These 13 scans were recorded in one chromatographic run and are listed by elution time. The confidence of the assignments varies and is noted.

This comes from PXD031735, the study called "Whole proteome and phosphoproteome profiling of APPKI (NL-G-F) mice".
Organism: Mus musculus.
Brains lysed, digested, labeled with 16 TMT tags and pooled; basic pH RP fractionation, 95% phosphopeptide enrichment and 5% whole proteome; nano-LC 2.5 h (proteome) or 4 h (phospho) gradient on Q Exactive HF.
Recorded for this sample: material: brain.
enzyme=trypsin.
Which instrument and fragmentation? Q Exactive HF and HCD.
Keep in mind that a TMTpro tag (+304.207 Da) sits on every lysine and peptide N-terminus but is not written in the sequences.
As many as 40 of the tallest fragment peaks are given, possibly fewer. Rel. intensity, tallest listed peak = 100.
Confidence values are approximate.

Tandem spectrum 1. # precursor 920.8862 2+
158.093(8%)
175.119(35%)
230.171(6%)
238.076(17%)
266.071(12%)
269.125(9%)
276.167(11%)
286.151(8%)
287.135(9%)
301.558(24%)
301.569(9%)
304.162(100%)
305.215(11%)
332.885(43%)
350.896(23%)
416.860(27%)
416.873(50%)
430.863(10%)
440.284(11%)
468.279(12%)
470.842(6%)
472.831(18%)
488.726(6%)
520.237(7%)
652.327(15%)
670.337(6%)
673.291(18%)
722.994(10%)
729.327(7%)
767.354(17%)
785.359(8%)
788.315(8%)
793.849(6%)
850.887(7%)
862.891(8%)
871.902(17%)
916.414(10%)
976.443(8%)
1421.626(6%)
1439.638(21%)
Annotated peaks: 175.12 -> y1, 304.16 -> y2, 520.24 -> y4, 976.44 -> y8, 488.73 -> y8 2+, 468.28 -> b1, 158.09 -> y1-NH3, 286.15 -> y2-H2O, 287.14 -> y2-NH3, 652.33 -> b3-H3PO4, 767.35 -> b4-H3PO4, 1439.64 -> b10-H3PO4, 440.28 -> a1, 871.90 -> precursor-H3PO4 2+, 305.22 -> tag ion
Top candidate: YS(+79.97)DDGNRETDER [0.99]
Precursor mass error: -1.0 ppm | Intensity explained: 44% | Backbone bonds with an ion: 5 of 11 | Neutral mass: 1839.758 Da

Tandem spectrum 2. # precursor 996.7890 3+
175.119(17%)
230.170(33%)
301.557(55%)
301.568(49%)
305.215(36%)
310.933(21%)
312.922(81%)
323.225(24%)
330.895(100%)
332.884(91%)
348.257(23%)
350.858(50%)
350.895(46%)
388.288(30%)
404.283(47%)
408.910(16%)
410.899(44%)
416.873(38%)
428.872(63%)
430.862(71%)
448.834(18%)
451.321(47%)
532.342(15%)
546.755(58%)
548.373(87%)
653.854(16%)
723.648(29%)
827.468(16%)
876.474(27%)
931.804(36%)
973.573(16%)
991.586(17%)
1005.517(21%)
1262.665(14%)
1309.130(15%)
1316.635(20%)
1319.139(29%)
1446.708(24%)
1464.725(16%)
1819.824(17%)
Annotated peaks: 451.32 -> y1, 548.37 -> y2, 404.28 -> b1, 532.34 -> b2, 876.47 -> b5, 1005.52 -> b6, 1262.67 -> b8, 973.57 -> y6-H3PO4, 1446.71 -> b10-H3PO4, 1819.82 -> b13-H3PO4, 305.22 -> tag ion
Top candidate: VQSQEETRS(+79.97)DEEDRAS(+79.97)EPK [0.85]; else VQSQEET(+79.97)RSDEEDRAS(+79.97)EPK [0.10]
Same sequence; the site is what is uncertain.
Precursor mass error: +1.5 ppm | Intensity explained: 24% | Backbone bonds with an ion: 7 of 18 | Neutral mass: 2987.345 Da

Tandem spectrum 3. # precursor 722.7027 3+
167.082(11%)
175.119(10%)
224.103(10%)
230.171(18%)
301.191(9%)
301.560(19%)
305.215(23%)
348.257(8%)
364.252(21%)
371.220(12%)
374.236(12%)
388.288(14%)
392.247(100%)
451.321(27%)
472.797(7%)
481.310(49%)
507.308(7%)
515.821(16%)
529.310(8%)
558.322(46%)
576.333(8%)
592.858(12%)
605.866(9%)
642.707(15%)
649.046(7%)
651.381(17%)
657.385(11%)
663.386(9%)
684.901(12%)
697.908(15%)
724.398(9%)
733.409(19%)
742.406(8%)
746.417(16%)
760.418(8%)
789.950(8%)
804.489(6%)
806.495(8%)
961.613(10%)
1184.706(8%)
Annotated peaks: 451.32 -> y1, 961.61 -> y6, 481.31 -> y6 2+, 392.25 -> b1, 576.33 -> b3, 760.42 -> b5, 472.80 -> y6-NH3 2+, 515.82 -> y7-H3PO4 2+, 558.32 -> b3-H2O, 742.41 -> b5-H2O, 364.25 -> a1, 305.22 -> tag ion
Top candidate: SPSPSPT(+79.97)S(+79.97)PGSLRK [0.55]; else SPSPS(+79.97)PTS(+79.97)PGSLRK [0.30]
Same sequence; the site is what is uncertain.
Neutral mass: 2165.086 Da

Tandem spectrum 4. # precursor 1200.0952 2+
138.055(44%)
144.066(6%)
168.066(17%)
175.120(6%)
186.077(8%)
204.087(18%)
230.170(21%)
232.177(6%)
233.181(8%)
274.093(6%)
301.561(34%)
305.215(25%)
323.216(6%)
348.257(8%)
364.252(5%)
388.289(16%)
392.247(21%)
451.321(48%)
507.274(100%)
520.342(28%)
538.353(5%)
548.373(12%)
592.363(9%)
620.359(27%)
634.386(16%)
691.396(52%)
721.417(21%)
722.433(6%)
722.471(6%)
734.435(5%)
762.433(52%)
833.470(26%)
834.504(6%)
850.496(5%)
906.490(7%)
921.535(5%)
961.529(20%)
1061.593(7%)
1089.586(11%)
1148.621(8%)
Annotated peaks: 451.32 -> y1, 392.25 -> b1, 507.27 -> b2, 620.36 -> b3, 691.40 -> b4, 762.43 -> b5, 833.47 -> b6, 961.53 -> b7, 1089.59 -> b8, 520.34 -> y2-H3PO4, 634.39 -> y3-H3PO4, 721.42 -> y4-H3PO4, 834.50 -> y5-H3PO4, 921.54 -> y6-H3PO4, 364.25 -> a1, 592.36 -> a3, 734.44 -> a5, 1061.59 -> a8, 305.22 -> tag ion
Top candidate: SDIAAAQQSGM(+15.99)SLSNS(+79.97)K [0.90]; else SDIAAAQQSGM(+15.99)SLS(+79.97)NSK [0.10]
Same sequence; the site is what is uncertain.
Precursor mass error: +2.6 ppm | Intensity explained: 66% | Backbone bonds with an ion: 9 of 16 | Neutral mass: 2398.176 Da

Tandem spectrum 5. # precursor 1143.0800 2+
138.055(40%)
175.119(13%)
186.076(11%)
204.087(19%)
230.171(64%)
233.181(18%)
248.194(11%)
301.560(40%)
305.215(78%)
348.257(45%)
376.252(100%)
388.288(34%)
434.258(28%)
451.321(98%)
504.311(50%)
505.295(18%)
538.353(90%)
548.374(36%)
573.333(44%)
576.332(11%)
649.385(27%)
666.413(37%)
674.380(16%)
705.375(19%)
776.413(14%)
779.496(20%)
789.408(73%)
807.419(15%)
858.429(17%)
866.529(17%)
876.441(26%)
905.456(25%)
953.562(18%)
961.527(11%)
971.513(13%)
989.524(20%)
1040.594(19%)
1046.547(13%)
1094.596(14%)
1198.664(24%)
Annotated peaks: 451.32 -> y1, 538.35 -> y2, 666.41 -> y3, 779.50 -> y4, 866.53 -> y5, 953.56 -> y6, 1040.59 -> y7, 1198.66 -> y9, 376.25 -> b1, 504.31 -> b2, 807.42 -> b5, 649.39 -> y3-NH3, 573.33 -> b3-H2O, 674.38 -> b4-H2O, 789.41 -> b5-H2O, 876.44 -> b6-H3PO4, 989.52 -> b7-H3PO4, 1046.55 -> b8-H3PO4, 348.26 -> a1, 305.22 -> tag ion
Top candidate: AQSTDS(+79.97)LGTSSSLQSK [0.75]; else AQS(+79.97)TDSLGTSSSLQSK [0.20]
Same sequence; the site is what is uncertain.
Neutral mass: 2284.145 Da

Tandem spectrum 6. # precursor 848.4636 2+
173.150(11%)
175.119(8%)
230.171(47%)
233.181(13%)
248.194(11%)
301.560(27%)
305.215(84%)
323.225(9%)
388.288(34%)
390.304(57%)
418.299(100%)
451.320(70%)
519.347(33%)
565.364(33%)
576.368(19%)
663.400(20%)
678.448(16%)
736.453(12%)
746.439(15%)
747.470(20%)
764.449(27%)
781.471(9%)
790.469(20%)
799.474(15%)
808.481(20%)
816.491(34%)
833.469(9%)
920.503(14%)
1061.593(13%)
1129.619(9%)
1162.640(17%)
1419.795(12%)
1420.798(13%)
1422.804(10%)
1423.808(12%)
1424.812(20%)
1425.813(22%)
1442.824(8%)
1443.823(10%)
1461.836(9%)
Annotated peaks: 451.32 -> y1, 565.36 -> y2, 678.45 -> y3, 418.30 -> b1, 519.35 -> b2, 576.37 -> b3, 663.40 -> b4, 764.45 -> b5, 747.47 -> y4-H3PO4, 746.44 -> b5-H2O, 833.47 -> b6-H2O, 920.50 -> b7-H3PO4, 390.30 -> a1, 736.45 -> a5, 799.47 -> precursor-H3PO4 2+, 305.22 -> tag ion
Top candidate: LTGSTSS(+79.97)LNK [0.95]
Precursor mass error: +1.5 ppm | Intensity explained: 58% | Backbone bonds with an ion: 8 of 9 | Neutral mass: 1694.913 Da

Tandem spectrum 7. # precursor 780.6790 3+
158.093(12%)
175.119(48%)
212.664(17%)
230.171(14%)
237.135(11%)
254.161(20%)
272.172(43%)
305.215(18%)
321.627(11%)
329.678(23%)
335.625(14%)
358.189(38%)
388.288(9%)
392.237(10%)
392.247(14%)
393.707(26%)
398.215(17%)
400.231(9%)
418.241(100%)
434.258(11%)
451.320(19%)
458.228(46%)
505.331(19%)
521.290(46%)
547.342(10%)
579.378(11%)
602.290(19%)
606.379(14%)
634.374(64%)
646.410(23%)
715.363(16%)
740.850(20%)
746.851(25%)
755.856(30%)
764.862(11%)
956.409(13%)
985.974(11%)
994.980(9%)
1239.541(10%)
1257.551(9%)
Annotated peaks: 175.12 -> y1, 418.24 -> y4, 392.25 -> b1, 505.33 -> b2, 634.37 -> b3, 158.09 -> y1-NH3, 400.23 -> y4-H2O, 602.29 -> y6-H3PO4, 606.38 -> a3, 305.22 -> tag ion
Top candidate: SLEPRPWS(+79.97)STDS(+79.97)DGSVR [0.35]; else SLEPRPWSS(+79.97)TDS(+79.97)DGSVR [0.30]; else SLEPRPWSST(+79.97)DS(+79.97)DGSVR [0.15]
Same sequence; the site is what is uncertain.
Neutral mass: 2339.015 Da

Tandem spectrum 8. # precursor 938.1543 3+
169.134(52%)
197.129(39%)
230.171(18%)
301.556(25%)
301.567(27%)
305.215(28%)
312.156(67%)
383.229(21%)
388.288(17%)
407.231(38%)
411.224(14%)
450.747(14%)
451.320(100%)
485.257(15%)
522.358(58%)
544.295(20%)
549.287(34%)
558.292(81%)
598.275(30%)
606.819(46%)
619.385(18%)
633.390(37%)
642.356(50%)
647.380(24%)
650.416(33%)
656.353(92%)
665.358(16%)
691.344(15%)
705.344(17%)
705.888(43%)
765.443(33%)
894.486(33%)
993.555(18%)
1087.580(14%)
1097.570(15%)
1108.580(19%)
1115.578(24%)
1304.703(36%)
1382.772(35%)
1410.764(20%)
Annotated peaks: 451.32 -> y1, 522.36 -> y2, 650.42 -> y3, 765.44 -> y4, 383.23 -> y4 2+, 894.49 -> y5, 993.56 -> y6, 1108.58 -> y7, 1304.70 -> y9, 647.38 -> b3, 705.34 -> b10 2+, 633.39 -> y3-NH3, 407.23 -> b5-H3PO4 2+, 450.75 -> b6-H3PO4 2+, 1115.58 -> b8-H3PO4, 558.29 -> b8-H3PO4 2+, 598.28 -> b8-H2O 2+, 606.82 -> b9-H3PO4 2+, 656.35 -> b10-H3PO4 2+, 1410.76 -> b11-H3PO4, 705.89 -> b11-H3PO4 2+, 619.39 -> a3, 169.13 -> internal PV-CO, 197.13 -> internal PV, 312.16 -> internal PVD, 411.22 -> internal VPVD, 305.22 -> tag ion
Top candidate: GREPS(+79.97)SSQPVVPVDVEDQAK [0.95]
Precursor mass error: +3.9 ppm | Intensity explained: 77% | Backbone bonds with an ion: 10 of 19 | Neutral mass: 2811.441 Da

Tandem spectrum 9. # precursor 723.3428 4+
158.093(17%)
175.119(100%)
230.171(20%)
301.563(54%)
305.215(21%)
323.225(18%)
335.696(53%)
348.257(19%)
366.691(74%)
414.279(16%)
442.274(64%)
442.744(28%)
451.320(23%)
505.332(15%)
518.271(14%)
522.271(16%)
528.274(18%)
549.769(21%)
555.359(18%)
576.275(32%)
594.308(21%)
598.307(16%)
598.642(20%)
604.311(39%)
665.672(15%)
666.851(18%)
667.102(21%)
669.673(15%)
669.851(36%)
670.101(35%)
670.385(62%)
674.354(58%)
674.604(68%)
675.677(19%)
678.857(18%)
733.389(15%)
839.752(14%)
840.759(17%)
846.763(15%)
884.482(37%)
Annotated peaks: 175.12 -> y1, 576.28 -> y5, 366.69 -> y6 2+, 442.27 -> b1, 555.36 -> b2, 670.39 -> b3, 335.70 -> b3 2+, 884.48 -> b5, 442.74 -> b5 2+, 158.09 -> y1-NH3, 733.39 -> b10-H3PO4 2+, 414.28 -> a1, 305.22 -> tag ion
Top candidate: HLDVDLDRQS(+79.97)LSS(+79.97)IDRNASER [0.40]; else HLDVDLDRQS(+79.97)LS(+79.97)SIDRNASER [0.40]; else HLDVDLDRQSLS(+79.97)S(+79.97)IDRNASER [0.05]
Same sequence; the site is what is uncertain.
Neutral mass: 2889.342 Da

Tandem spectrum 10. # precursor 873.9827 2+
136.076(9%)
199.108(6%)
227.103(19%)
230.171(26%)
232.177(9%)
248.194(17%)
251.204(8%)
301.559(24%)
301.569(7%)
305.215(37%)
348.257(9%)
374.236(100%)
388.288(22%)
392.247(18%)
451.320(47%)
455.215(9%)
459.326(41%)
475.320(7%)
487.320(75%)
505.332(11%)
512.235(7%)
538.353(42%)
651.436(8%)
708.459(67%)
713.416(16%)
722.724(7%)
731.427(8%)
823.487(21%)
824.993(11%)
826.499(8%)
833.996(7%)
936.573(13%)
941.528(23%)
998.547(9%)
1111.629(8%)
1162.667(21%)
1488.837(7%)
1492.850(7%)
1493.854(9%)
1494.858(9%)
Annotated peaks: 451.32 -> y1, 538.35 -> y2, 651.44 -> y3, 708.46 -> y4, 823.49 -> y5, 936.57 -> y6, 1162.67 -> y8, 487.32 -> b2-H3PO4, 713.42 -> b4-H3PO4, 826.50 -> b5-H3PO4, 941.53 -> b6-H3PO4, 998.55 -> b7-H3PO4, 1111.63 -> b8-H3PO4, 824.99 -> precursor-H3PO4 2+, 199.11 -> internal PE-CO, 227.10 -> internal PE, 455.22 -> internal PEID, 512.24 -> internal PEIDG, 305.22 -> tag ion
Top candidate: S(+79.97)LPEIDGLSK [0.99]
Precursor mass error: +2.7 ppm | Intensity explained: 55% | Backbone bonds with an ion: 7 of 9 | Neutral mass: 1745.951 Da

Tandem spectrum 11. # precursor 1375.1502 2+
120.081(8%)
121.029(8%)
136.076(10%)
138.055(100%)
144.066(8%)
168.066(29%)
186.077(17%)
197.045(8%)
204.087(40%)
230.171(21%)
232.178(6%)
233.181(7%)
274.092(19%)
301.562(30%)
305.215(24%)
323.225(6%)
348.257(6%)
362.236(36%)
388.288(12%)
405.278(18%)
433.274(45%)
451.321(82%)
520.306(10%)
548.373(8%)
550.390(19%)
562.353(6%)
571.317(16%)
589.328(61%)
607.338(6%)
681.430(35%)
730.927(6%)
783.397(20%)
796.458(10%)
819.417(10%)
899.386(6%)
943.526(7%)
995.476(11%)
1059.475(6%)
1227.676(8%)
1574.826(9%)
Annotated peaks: 451.32 -> y1, 550.39 -> y2, 681.43 -> y3, 796.46 -> y4, 943.53 -> y5, 1227.68 -> y9, 1574.83 -> y12, 362.24 -> b1, 433.27 -> b2, 520.31 -> b3, 899.39 -> b6, 589.33 -> b4-H3PO4, 405.28 -> a2, 120.08 -> Imm-F, 136.08 -> Imm-Y, 305.22 -> tag ion
Top candidate: GASS(+79.97)PDM(+15.99)EPSYGGGLFDMVK [0.80]; else GASSPDM(+15.99)EPS(+79.97)YGGGLFDMVK [0.10]; else GASSPDM(+15.99)EPSY(+79.97)GGGLFDMVK [0.05]
Same sequence; the site is what is uncertain.
Neutral mass: 2748.286 Da

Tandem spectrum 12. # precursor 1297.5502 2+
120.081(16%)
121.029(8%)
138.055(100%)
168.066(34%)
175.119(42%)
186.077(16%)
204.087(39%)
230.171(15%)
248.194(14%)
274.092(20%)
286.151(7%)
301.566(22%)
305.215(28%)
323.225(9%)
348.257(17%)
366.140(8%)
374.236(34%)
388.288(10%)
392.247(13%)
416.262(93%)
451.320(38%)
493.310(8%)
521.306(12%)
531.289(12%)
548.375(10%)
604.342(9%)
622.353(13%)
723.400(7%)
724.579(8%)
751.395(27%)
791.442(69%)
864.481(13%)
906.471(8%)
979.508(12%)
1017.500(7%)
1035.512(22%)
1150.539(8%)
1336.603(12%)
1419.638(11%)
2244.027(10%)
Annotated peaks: 175.12 -> y1, 416.26 -> y3, 531.29 -> y4, 791.44 -> y6, 906.47 -> y7, 1035.51 -> y8, 1150.54 -> y9, 1336.60 -> y11, 392.25 -> b1, 286.15 -> y2-NH3, 1017.50 -> y8-H2O, 1419.64 -> y12-H3PO4, 521.31 -> b2-H2O, 622.35 -> b3-H3PO4, 751.40 -> b4-H3PO4, 864.48 -> b5-H3PO4, 979.51 -> b6-H3PO4, 120.08 -> Imm-F, 305.22 -> tag ion
Top candidate: SFT(+79.97)EIDT(+79.97)GEDEDFLDLQR [0.75]; else S(+79.97)FTEIDT(+79.97)GEDEDFLDLQR [0.25]
Same sequence; the site is what is uncertain.
Neutral mass: 2593.086 Da

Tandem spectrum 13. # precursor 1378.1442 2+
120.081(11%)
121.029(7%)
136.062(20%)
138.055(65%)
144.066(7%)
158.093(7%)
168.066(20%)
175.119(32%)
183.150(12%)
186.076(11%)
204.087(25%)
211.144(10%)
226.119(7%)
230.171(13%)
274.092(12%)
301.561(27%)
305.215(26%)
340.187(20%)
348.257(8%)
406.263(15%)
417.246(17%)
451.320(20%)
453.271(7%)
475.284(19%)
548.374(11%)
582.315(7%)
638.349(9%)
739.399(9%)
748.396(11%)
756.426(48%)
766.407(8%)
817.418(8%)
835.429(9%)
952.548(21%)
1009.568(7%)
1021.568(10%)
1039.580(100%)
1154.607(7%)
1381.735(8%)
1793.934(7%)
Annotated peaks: 175.12 -> y1, 417.25 -> y3, 756.43 -> y6, 952.55 -> y8, 1039.58 -> y9, 1154.61 -> y10, 1381.74 -> y12, 406.26 -> b1, 158.09 -> y1-NH3, 739.40 -> y6-NH3, 1021.57 -> y9-H2O, 1793.93 -> y16-H3PO4, 475.28 -> b2-H3PO4, 638.35 -> b3-H3PO4, 766.41 -> b4-H3PO4, 183.15 -> internal PL-CO, 211.14 -> internal PL, 340.19 -> internal PLE, 453.27 -> internal PLEL, 582.32 -> internal PLELE, 305.22 -> tag ion
Top candidate: TS(+79.97)YQS(+79.97)LTELNDSPVPLELER [0.55]; else TS(+79.97)YQSLT(+79.97)ELNDSPVPLELER [0.45]
Same sequence; the site is what is uncertain.
Neutral mass: 2754.274 Da